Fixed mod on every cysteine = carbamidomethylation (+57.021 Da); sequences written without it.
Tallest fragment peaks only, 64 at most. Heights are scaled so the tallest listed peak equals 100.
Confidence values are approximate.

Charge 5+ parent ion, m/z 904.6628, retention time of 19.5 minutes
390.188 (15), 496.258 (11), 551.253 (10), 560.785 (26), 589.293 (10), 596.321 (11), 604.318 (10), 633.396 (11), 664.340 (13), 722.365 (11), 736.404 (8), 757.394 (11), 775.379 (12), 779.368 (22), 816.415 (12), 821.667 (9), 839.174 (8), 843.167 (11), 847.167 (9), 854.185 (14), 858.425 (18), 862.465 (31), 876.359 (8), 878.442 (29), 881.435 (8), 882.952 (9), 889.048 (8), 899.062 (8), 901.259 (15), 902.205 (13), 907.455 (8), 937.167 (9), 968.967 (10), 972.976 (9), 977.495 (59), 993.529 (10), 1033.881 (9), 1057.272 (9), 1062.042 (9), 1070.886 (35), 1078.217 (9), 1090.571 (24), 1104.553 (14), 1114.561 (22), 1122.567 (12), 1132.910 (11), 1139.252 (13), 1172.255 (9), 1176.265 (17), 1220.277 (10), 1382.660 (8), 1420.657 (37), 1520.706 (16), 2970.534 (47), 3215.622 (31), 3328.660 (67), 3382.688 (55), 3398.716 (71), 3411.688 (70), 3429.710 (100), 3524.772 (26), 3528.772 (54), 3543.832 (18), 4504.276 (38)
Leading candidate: LGEHNIDVLEGNEQFINAAKIIT[+27.9949]HPNFNGNTLDNDIM[+15.9949]LIK
Assignment confidence: doubtful
Close rivals: LGEHNIDVLEGNEQFINAAKIITHPNFNGNT[+27.9949]LDNDIM[+15.9949]LIK - doubtful; LGEHNIDVLEGNEQFINAAK[+27.9949]IITHPNFNGNTLDNDIM[+15.9949]LIK - doubtful
These differ only in where the modification sits.
Observed mass: 4518.278 Da
Ion assignments, assuming the first:
m/z 390.19: b7^2+
m/z 496.26: b9^2+
m/z 551.25: b5
m/z 560.79: b10^2+
m/z 589.29: b11^2+
m/z 596.32: y10^2+
m/z 633.40: y5
m/z 664.34: b6
m/z 779.37: b7
m/z 862.47: y7
m/z 878.44: b8
m/z 901.26: prec-NH3^5+
m/z 977.50: y8
m/z 1033.88: y27^3+
m/z 1090.57: y9
m/z 1420.66: b13
m/z 3328.66: b30
m/z 3382.69: y30-NH3
m/z 3411.69: b31-H2O
m/z 3429.71: b31
m/z 3524.77: b32-H2O
m/z 3528.77: y31

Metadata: Material from Homo sapiens was analysed. The protease used was trypsin. Fragment spectra were generated by CID and measured on timsTOF Pro.